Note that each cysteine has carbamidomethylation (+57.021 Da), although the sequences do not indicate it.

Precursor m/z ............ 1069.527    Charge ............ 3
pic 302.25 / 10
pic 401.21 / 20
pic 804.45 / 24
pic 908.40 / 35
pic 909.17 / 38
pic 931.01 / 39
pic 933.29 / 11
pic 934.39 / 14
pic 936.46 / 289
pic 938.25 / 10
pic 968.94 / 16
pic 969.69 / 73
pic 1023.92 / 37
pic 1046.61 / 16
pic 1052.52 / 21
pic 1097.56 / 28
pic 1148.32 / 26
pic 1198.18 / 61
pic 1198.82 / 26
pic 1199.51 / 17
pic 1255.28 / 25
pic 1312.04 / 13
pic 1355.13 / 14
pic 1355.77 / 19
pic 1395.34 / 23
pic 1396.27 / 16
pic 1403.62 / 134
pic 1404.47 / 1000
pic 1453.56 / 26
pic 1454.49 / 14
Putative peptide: SDVVPSNITTFTEPESHTAFIEGQSPFIR
Match confidence: 90%
Monoisotopic mass: 3205.5568 Da
Bond coverage: 7 of 28
Protein's organism: Thermaerobacillus caldiproteolyticus
Measured neutral mass: 3205.559 Da
Order not shown by the fragments: S1-V3, P5-I8, T9-F11, T12-E13, P14-F20, I21-E22, G23-R29
What each peak is:
y25 3+ 936.46
y25 2+ 1403.62
y21 2+ 1198.18
y18 2+ 1023.92
y16 2+ 908.40
y26 2+ 1453.56
y7 804.45
b4 401.21
y9 1046.61

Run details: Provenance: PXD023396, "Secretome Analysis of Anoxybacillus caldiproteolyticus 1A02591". Derived from Thermaerobacillus caldiproteolyticus. Recorded for this sample: strain: 1A02591; material: culture supernatant (secretome); medium: casein medium (0.3% casein, 0.2% yeast extract, artificial seawater, pH 7.5); time: 12 h growth at 55°C; extract: TCA/acetone precipitated proteins, trypsin digest; genome: JAEILW000000000. Proteolytic enzyme: trypsin. Instrument = LTQ Orbitrap Elite; fragmentation = CID. Expect fragment mass errors of up to 0.5 m/z.